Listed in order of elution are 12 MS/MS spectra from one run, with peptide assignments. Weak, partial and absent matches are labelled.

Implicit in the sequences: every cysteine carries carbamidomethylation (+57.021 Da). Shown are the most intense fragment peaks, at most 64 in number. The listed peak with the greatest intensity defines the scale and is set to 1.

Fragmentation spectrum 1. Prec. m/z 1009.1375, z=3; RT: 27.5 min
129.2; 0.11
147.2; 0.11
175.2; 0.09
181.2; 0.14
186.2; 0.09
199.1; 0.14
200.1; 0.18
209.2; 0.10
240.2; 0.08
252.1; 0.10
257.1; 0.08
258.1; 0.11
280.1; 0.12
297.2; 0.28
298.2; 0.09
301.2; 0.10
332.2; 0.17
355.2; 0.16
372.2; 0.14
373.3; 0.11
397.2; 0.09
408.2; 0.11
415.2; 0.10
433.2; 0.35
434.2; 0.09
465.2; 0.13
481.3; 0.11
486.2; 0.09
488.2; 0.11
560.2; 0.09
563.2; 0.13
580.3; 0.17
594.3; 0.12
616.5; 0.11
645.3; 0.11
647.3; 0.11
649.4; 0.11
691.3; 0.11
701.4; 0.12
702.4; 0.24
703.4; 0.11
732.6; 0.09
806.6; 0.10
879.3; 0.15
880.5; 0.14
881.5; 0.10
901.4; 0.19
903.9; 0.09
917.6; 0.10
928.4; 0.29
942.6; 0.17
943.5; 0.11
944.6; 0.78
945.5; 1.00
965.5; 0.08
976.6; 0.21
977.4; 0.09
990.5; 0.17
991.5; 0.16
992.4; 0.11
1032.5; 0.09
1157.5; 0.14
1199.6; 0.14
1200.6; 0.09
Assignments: y(1) = 147.2 | y(3) = 332.2 | y(4) = 433.2 | y(6) = 645.3 | y(7) = 702.4 | y(12) = 1199.6 | y(17)²⁺ = 879.3 | y(19)²⁺ = 976.6 | y(23)²⁺ = 1157.5 | y(2)-H2O = 257.1 | y(2)-NH3 = 258.1 | y(4)-H2O = 415.2 | b(3)-H2O = 280.1 | b(6)-H2O = 580.3 | a(2) = 199.1 | b(9) or y(9) = 928.4 | y(4)+i = 434.2 | y(7)+i = 703.4 | y(12)+i = 1200.6
Hits:
  EPAQGDLGCGSPPHRPPAPSSPEGPDTGQK selected as M+2: 90%
Modified residues: only the fixed ones; Monoisotopic mass: 3022.3839 Da; Share of listed intensity explained: 30%; Organism: Homo sapiens; Stretches of unproven order: E1-L7, G8-S11, H14-A18, P19-E23, P25-D26, G28-Q29

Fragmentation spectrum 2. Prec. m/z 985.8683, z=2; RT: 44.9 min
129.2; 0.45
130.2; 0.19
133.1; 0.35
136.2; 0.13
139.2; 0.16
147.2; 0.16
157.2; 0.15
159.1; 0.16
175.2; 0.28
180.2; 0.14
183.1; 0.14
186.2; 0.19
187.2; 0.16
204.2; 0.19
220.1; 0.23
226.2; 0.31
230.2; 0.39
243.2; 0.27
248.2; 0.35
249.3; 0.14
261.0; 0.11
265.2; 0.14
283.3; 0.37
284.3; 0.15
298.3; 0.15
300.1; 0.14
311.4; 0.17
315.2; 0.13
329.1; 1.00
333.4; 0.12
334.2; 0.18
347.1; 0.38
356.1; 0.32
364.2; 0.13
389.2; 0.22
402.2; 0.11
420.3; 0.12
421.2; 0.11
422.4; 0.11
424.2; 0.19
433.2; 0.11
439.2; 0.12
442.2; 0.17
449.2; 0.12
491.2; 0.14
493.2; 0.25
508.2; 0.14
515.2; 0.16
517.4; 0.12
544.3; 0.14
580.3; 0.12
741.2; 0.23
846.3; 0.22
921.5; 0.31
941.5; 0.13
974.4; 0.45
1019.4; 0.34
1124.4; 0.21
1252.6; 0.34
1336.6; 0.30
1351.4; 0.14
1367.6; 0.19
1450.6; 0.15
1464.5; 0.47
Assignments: y(1) = 147.2 | y(2) = 204.2 | y(3) = 333.4 | y(4) = 493.2 | y(10) = 1252.6 | y(11) = 1367.6 | y(12) = 1464.5 | b(2) = 248.2 | b(3) = 347.1 | b(8) = 1019.4 | y(1)-H2O = 129.2 | y(2)-H2O = 186.2 | y(3)-H2O = 315.2 | b(2)-H2O = 230.2 | b(3)-H2O = 329.1 | a(1) = 133.1 | a(2) = 220.1 | Y immonium = 136.2
Hits:
  CSVCPDYDLCSVCEGK plus a sodium ion in place of a proton (+21.982 Da), site not determined: 90%
Organism: Homo sapiens

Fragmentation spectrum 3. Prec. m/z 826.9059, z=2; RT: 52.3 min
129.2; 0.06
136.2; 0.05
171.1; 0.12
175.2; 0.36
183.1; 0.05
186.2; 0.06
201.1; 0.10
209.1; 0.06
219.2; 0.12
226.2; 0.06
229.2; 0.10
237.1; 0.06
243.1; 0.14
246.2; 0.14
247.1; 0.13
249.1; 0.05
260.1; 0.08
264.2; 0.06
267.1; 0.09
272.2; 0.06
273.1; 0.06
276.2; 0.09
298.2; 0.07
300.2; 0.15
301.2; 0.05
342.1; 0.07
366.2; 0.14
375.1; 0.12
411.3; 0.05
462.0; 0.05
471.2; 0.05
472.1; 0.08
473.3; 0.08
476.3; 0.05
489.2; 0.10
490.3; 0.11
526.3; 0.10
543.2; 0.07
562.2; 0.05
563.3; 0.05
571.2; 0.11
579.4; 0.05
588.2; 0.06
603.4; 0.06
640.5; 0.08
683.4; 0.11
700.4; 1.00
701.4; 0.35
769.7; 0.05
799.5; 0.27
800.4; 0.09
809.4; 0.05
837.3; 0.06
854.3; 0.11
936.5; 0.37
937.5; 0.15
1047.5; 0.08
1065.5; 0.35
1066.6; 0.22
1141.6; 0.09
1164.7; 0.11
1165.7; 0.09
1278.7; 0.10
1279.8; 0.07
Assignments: y(1) = 175.2 | y(4) = 490.3 | y(5) = 603.4 | y(6) = 700.4 | y(7) = 799.5 | y(8) = 936.5 | y(9) = 1065.5 | y(10) = 1164.7 | y(11) = 1278.7 | b(3) = 375.1 | b(4) = 489.2 | b(5) = 588.2 | b(7) = 854.3 | y(2)-H2O = 272.2 | y(2)-NH3 = 273.1 | y(6)-NH3 = 683.4 | y(9)-H2O = 1047.5 | b(2)-H2O = 229.2 | b(4)-H2O = 471.2 | b(4)-NH3 = 472.1 | b(5)-NH3 = 571.2 | b(7)-NH3 = 837.3 | a(2) = 219.2 | y(6)+i = 701.4 | y(7)+i = 800.4 | y(8)+i = 937.5 | y(9)+i = 1066.6 | y(10)+i = 1165.7 | y(11)+i = 1279.8
Hits:
  N[Deamidated]MQNVEHVPLSLDR: 55%
  NMQ[Deamidated]NVEHVPLSLDR: 25%
  NMQN[Deamidated]VEHVPLSLDR: 15%
The site of the modification is ambiguous.
Organism: Homo sapiens

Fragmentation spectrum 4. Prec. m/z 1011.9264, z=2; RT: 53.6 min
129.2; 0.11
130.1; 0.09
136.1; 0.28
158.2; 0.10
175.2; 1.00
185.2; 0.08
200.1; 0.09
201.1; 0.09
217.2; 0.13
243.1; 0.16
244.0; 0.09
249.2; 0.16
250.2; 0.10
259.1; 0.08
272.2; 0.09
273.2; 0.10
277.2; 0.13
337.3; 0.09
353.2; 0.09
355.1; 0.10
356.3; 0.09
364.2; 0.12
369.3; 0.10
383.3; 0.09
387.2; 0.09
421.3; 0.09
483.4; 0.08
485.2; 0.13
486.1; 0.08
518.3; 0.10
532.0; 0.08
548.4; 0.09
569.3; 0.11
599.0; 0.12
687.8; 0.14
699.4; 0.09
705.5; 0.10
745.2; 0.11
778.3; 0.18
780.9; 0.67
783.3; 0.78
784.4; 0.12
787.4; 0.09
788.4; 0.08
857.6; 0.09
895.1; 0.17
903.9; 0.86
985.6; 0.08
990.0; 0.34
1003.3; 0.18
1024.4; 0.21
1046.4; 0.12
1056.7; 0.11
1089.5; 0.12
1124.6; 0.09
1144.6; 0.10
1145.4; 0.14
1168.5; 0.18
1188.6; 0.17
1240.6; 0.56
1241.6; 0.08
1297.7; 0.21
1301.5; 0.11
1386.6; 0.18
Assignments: y(1) = 175.2 | y(3) = 421.3 | y(6) = 783.3 | y(15)²⁺ = 903.9 | b(2) = 217.2 | b(4) = 485.2 | b(11) = 1240.6 | y(2)-H2O = 272.2 | y(2)-NH3 = 273.2 | b(12)-NH3 = 1386.6 | a(6) = 699.4 | Y immonium = 136.1 | y(6)+i = 784.4 | b(11)+i = 1241.6
Hits:
  TDMDNQIVVSDYAQMDR and a sodium ion in place of a proton (+21.982 Da), position not fixed by the fragments: 30%
  another sequence or form: 70%

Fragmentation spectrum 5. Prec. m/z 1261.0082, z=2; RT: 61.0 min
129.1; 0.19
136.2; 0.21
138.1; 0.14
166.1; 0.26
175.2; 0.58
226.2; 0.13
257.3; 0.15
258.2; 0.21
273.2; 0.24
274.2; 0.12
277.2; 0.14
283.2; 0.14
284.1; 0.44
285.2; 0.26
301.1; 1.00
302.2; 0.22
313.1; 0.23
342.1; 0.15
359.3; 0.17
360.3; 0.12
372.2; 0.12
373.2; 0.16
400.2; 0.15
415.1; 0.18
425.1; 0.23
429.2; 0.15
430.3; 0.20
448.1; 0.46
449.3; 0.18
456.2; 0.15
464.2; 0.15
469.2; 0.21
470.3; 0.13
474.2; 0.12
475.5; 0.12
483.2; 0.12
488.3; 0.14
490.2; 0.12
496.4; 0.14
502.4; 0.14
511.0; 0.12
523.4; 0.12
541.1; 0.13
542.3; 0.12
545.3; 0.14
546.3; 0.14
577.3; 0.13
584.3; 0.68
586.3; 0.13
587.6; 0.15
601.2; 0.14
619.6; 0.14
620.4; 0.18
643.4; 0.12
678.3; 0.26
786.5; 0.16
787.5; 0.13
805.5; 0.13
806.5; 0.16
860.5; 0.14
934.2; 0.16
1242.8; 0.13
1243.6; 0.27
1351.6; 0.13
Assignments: y(1) = 175.2 | y(3) = 359.3 | y(4) = 488.3 | y(6) = 805.5 | y(7) = 934.2 | b(2) = 301.1 | b(3) = 448.1 | b(4) = 577.3 | y(5)-H2O = 601.2 | b(2)-H2O = 283.2 | b(3)-H2O = 430.3 | a(2) = 273.2 | b(3)+i = 449.3
Hits:
  YHFECSSEEQCQEWMEALR selected as M+2: 98%
Modified residues: only the fixed ones; Monoisotopic mass: 2517.9988 Da; Share of listed intensity explained: 29%; Organism: Homo sapiens; Stretches of unproven order: Y1-H2, C5-Q12, W14-M15, A17-L18

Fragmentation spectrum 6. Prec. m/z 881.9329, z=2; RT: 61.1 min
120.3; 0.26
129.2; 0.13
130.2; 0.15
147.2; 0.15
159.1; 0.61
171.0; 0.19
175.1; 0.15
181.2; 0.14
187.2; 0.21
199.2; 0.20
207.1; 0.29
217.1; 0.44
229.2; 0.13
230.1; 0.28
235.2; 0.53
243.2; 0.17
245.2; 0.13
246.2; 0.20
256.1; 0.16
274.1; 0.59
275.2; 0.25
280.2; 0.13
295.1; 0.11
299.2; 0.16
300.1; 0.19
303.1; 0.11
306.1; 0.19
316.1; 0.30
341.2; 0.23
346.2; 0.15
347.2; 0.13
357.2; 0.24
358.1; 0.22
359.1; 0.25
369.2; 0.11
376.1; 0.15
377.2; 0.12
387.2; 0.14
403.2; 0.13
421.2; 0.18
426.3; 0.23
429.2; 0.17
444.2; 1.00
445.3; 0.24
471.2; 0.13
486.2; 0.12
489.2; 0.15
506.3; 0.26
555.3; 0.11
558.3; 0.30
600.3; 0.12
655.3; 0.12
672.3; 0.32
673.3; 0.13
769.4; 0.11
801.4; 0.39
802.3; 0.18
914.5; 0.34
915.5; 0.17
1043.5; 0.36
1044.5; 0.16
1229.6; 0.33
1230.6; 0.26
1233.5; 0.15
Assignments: y(1) = 147.2 | y(2) = 246.2 | y(3) = 347.2 | y(4) = 444.2 | y(5) = 558.3 | y(6) = 672.3 | y(7) = 801.4 | y(8) = 914.5 | y(9) = 1043.5 | y(10) = 1229.6 | b(2) = 235.2 | b(4) = 421.2 | y(1)-H2O = 129.2 | y(2)-NH3 = 229.2 | y(4)-H2O = 426.3 | y(6)-NH3 = 655.3 | b(2)-H2O = 217.1 | b(3)-H2O = 346.2 | b(4)-H2O = 403.2 | a(2) = 207.1 | a(5) = 506.3 | W immonium = 159.1 | y(4)+i = 445.3 | y(6)+i = 673.3 | y(7)+i = 802.3 | y(8)+i = 915.5 | y(9)+i = 1044.5 | y(10)+i = 1230.6
Hits:
  FSEGLWEIENNPTVK: 99%
Modified residues: none; Monoisotopic mass: 1761.8574 Da; Share of listed intensity explained: 54%; Organism: Homo sapiens; Stretches of unproven order: F1-S2, E3-G4

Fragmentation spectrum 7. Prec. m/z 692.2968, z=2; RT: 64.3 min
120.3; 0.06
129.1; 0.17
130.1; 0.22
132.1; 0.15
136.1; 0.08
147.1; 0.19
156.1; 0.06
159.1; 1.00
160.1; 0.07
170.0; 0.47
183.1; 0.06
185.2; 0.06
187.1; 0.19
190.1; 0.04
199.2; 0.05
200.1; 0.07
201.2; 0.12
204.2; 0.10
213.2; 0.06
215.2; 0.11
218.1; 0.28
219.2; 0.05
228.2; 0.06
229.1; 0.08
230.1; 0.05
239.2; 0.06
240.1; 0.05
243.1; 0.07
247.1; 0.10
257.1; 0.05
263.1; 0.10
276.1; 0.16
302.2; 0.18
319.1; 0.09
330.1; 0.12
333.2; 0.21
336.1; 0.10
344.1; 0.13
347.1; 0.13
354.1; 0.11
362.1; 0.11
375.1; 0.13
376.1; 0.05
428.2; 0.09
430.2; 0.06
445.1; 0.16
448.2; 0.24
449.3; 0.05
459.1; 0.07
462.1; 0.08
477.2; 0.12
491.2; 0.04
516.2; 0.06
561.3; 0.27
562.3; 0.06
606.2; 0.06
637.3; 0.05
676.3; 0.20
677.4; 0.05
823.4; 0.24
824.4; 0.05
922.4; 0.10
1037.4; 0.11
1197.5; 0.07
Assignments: y(1) = 147.1 | y(2) = 218.1 | y(3) = 333.2 | y(4) = 448.2 | y(6) = 676.3 | y(7) = 823.4 | y(8) = 922.4 | y(9) = 1037.4 | y(10) = 1197.5 | b(2) = 347.1 | b(3) = 462.1 | y(1)-H2O = 129.1 | y(1)-NH3 = 130.1 | y(2)-H2O = 200.1 | y(2)-NH3 = 201.2 | y(4)-H2O = 430.2 | b(3)-NH3 = 445.1 | a(2) = 319.1 | y(5) or b(4) = 561.3 | y(4)+i = 449.3 | y(6)+i = 677.4 | y(7)+i = 824.4
Hits:
  WCDVFDIDDAK: 99%
Modified residues: only the fixed ones; Monoisotopic mass: 1382.5813 Da; Share of listed intensity explained: 39%; Organism: Homo sapiens; Stretches of unproven order: D6-I7

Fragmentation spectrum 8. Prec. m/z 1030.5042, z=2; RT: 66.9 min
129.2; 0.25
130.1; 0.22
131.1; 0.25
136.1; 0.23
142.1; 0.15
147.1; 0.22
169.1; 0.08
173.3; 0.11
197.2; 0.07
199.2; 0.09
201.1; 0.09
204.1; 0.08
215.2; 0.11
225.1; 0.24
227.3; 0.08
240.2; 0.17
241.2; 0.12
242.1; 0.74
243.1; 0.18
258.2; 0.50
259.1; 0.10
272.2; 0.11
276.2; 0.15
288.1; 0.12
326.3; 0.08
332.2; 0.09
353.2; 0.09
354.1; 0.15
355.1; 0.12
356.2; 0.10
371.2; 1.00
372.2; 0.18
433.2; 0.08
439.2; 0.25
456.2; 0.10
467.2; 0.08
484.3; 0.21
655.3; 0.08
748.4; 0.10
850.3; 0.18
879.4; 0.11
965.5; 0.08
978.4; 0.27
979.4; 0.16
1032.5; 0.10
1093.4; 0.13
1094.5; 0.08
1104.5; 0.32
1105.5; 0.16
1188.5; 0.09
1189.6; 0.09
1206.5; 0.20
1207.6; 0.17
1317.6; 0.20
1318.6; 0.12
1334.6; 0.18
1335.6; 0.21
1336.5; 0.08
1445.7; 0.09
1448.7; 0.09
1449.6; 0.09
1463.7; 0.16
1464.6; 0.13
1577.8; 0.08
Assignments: y(1) = 147.1 | y(2) = 276.2 | y(3) = 439.2 | y(7) = 879.4 | y(8) = 978.4 | y(9) = 1093.4 | y(10) = 1206.5 | y(11) = 1334.6 | y(12) = 1463.7 | b(2) = 242.1 | b(3) = 371.2 | b(4) = 484.3 | y(1)-H2O = 129.2 | y(2)-H2O = 258.2 | y(11)-NH3 = 1317.6 | b(2)-NH3 = 225.1 | b(3)-H2O = 353.2 | b(3)-NH3 = 354.1 | b(4)-NH3 = 467.2 | a(4) = 456.2 | Y immonium = 136.1 | b(3)+i = 372.2 | y(8)+i = 979.4 | y(9)+i = 1094.5 | y(10)+i = 1207.6 | y(11)-NH3+i = 1318.6 | y(12)+i = 1464.6
Hits:
  IQEIIEQLDVTTSEYEK, carrying a sodium ion in place of a proton (+21.982 Da) at an undetermined site: 90%
Organism: Homo sapiens

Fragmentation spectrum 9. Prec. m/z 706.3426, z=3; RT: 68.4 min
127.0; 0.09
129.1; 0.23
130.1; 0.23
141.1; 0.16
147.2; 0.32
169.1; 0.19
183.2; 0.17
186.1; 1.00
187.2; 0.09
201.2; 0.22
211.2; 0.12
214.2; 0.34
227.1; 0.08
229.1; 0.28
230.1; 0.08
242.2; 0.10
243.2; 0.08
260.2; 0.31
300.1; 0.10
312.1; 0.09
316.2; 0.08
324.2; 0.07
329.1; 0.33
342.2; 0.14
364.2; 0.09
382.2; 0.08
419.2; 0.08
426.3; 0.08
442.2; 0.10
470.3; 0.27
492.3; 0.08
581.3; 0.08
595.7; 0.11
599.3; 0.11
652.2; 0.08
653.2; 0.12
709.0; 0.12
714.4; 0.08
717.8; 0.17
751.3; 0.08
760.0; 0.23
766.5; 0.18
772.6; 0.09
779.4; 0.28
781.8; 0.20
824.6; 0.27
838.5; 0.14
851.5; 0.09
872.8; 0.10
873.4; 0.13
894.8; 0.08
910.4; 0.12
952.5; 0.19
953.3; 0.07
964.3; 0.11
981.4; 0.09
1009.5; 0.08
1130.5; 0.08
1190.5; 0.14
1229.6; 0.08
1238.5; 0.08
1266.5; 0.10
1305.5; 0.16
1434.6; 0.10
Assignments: y(1) = 147.2 | y(2) = 260.2 | y(4) = 470.3 | y(5) = 599.3 | y(5)²⁺ = 300.1 | y(6) = 714.4 | y(7) = 851.5 | y(7)²⁺ = 426.3 | y(9) = 1130.5 | y(10) = 1229.6 | y(13)²⁺ = 781.8 | y(14)²⁺ = 838.5 | y(15)²⁺ = 894.8 | y(16)²⁺ = 952.5 | b(2) = 214.2 | b(3) = 329.1 | b(4) = 442.2 | b(11) = 1266.5 | b(13)²⁺ = 760.0 | b(14)²⁺ = 824.6 | b(15)²⁺ = 873.4 | y(1)-H2O = 129.1 | y(1)-NH3 = 130.1 | y(2)-H2O = 242.2 | y(5)-H2O = 581.3 | b(3)-NH3 = 312.1 | a(2) = 186.1 | a(11) = 1238.5
Hits:
  NVDLLSDMVQEHDEPILK, carrying a sodium ion in place of a proton (+21.982 Da) at an undetermined site: 90%
Organism: Homo sapiens

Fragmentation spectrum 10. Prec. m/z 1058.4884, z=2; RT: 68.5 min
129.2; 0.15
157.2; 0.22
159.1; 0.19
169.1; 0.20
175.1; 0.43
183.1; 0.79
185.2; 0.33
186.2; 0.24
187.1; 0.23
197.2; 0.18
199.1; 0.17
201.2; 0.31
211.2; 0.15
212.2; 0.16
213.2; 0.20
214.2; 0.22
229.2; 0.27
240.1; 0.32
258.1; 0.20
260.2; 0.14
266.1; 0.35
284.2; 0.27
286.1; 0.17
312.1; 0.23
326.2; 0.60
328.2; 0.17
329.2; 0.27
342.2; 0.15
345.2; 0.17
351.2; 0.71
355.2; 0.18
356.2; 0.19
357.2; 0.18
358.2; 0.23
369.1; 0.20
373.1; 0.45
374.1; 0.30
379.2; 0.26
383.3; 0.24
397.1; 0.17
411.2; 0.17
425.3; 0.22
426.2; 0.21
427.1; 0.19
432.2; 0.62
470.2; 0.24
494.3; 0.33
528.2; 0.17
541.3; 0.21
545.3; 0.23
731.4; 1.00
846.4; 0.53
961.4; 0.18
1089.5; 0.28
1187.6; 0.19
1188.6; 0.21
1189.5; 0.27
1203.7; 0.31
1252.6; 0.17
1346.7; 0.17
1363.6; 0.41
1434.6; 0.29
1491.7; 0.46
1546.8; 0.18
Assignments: y(1) = 175.1 | y(3) = 345.2 | y(4) = 432.2 | y(6) = 731.4 | y(7) = 846.4 | y(8) = 961.4 | y(9) = 1089.5 | y(10) = 1203.7 | y(11) = 1363.6 | y(12) = 1434.6 | y(13) = 1491.7 | b(2) = 187.1 | b(3) = 284.2 | b(4) = 397.1 | y(1)-H2O = 157.2 | y(3)-NH3 = 328.2 | b(2)-H2O = 169.1 | b(3)-H2O = 266.1 | b(4)-H2O = 379.2 | b(5)-H2O = 494.3 | b(12)-H2O = 1252.6 | y(5) or y(9)²⁺ = 545.3
Hits:
  EGPIDLGACNQDDWISAVR: 99%
Modified residues: only the fixed ones; Monoisotopic mass: 2114.9691 Da; Share of listed intensity explained: 41%; Organism: Homo sapiens; Stretches of unproven order: E1-G2, D5-L6, W14-I15, A17-V18

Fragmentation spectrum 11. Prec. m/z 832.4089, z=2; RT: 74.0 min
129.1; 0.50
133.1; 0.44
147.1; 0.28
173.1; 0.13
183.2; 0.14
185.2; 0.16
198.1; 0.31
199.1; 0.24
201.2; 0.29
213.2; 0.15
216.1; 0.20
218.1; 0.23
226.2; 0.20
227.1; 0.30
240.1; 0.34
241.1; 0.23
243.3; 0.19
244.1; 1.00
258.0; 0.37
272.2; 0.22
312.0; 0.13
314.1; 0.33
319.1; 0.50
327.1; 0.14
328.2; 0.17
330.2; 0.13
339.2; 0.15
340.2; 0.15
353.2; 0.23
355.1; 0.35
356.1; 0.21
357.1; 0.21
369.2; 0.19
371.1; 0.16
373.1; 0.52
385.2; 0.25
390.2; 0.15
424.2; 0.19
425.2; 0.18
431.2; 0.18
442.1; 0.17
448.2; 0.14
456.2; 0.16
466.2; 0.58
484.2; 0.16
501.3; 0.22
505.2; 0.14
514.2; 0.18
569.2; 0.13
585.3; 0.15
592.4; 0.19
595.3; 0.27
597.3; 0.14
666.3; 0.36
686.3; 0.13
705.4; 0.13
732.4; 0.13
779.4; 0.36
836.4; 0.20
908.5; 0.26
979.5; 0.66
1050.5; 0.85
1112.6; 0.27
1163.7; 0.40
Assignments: y(1) = 147.1 | y(2) = 218.1 | y(3) = 319.1 | y(4) = 466.2 | y(5) = 595.3 | y(6) = 666.3 | y(7) = 779.4 | y(7)²⁺ = 390.2 | y(8) = 908.5 | y(9) = 979.5 | y(10) = 1050.5 | y(11) = 1163.7 | b(2) = 244.1 | b(3) = 373.1 | b(4) = 501.3 | y(1)-H2O = 129.1 | y(4)-H2O = 448.2 | b(2)-NH3 = 227.1 | b(3)-H2O = 355.1 | b(4)-NH3 = 484.2 | b(5)-NH3 = 597.3 | a(2) = 216.1
Hits:
  N[Deamidated]QEQLAAELAEFTAK: 55%
  NQ[Deamidated]EQLAAELAEFTAK: 45%
The site of the modification is ambiguous.
Organism: Homo sapiens

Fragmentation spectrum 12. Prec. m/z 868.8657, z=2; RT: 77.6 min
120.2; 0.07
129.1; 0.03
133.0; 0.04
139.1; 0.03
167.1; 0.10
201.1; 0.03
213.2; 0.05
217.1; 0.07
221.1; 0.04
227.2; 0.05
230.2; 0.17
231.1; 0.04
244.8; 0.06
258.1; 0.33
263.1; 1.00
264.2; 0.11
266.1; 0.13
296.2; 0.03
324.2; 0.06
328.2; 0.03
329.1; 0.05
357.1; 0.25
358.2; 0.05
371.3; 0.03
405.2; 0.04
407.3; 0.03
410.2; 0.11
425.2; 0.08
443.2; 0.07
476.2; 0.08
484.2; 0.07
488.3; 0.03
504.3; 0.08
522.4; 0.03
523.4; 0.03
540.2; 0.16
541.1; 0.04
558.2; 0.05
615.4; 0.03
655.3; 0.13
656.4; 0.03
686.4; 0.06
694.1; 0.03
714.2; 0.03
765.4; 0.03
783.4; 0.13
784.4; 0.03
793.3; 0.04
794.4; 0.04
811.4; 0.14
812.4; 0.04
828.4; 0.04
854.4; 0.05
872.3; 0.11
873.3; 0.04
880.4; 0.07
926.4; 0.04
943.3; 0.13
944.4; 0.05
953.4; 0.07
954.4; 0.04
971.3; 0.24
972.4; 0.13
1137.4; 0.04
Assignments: y(2) = 263.1 | y(3) = 410.2 | b(2) = 258.1 | b(4) = 484.2 | b(8) = 872.3 | b(9) = 971.3 | b(9)-H2O = 953.4 | a(1) = 133.0 | a(2) = 230.2 | a(9) = 943.3 | b(8)+i = 873.3 | b(9)-H2O+i = 954.4 | b(9)+i = 972.4
Hits:
  CPPETDDGVPCVFPF: 85%
  another sequence or form: 15%
Modified residues: only the fixed ones; Monoisotopic mass: 1735.7222 Da; Share of listed intensity explained: 45%; Organism: Homo sapiens; Stretches of unproven order: C1-P2, P3-E4, T5-G8, P10-V12, P14-F15

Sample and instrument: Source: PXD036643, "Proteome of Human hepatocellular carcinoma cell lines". The sample comes from Homo sapiens. The sample: run type: fraction series; strain: HCCLM3; material: cultured cells; health: hepatocellular carcinoma; medium: DMEM with 10% fetal bovine serum; extract: whole-cell lysate tryptic peptides, high-pH reversed-phase fractionated; fraction: 3. Digestion: trypsin. Fragment spectra were generated by HCD and measured on Q Exactive HF. Expect fragment mass errors of up to 0.5 m/z.